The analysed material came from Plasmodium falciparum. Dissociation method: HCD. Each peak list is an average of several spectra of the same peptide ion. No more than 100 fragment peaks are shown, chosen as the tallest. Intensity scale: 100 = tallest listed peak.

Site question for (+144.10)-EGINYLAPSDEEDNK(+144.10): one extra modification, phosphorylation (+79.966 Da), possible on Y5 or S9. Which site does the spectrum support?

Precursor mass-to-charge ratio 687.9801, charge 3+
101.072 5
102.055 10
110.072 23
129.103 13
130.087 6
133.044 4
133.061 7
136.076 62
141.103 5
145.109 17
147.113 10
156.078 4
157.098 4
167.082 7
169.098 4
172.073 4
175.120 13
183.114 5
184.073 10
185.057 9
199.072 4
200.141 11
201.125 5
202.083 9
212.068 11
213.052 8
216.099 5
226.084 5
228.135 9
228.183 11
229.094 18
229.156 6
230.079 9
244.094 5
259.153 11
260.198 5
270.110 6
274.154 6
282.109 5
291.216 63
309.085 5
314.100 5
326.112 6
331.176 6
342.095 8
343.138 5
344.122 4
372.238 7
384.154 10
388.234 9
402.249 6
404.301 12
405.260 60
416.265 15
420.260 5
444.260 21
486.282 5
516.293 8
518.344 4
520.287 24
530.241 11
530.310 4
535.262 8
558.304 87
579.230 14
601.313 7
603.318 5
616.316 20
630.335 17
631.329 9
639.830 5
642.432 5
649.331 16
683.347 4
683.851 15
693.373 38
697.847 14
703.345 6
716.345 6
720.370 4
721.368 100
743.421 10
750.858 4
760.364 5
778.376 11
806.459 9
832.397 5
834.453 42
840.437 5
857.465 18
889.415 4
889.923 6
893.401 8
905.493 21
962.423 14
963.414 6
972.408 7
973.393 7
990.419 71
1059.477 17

It is S9, and not Y5, that fits b5 at 721.368, b6 at 834.453 and b7 at 905.493. The site of modification is S9; the peptide is (+144.10)-EGINYLAPS(+79.97)DEEDNK(+144.10).

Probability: 0.99
Annotation:
721.37 → b5
558.30 → b4
291.22 → y1
136.08 → immonium Y
405.26 → y2
834.45 → b6
693.37 → a5
520.29 → y3
905.49 → b7
444.26 → b3
145.11 → cleaved tag
1059.48 → y8-H3PO4
649.33 → y4
416.27 → a3
579.23 → y8(2+)
962.42 → y7-H3PO4
778.38 → y5
530.24 → y8-H3PO4(2+)
200.14 → internal-IN-CO
102.06 → immonium E
806.46 → a6
631.33 → y4-H2O
230.08 → internal-DN
388.23 → y2-NH3
228.14 → internal-IN
202.08 → internal-DN-CO
893.40 → y6
331.18 → b2
274.15 → b1
963.41 → y7-H3PO4 iso1
760.36 → y5-H2O
141.10 → internal-AP-CO
169.10 → internal-AP
530.31 → a4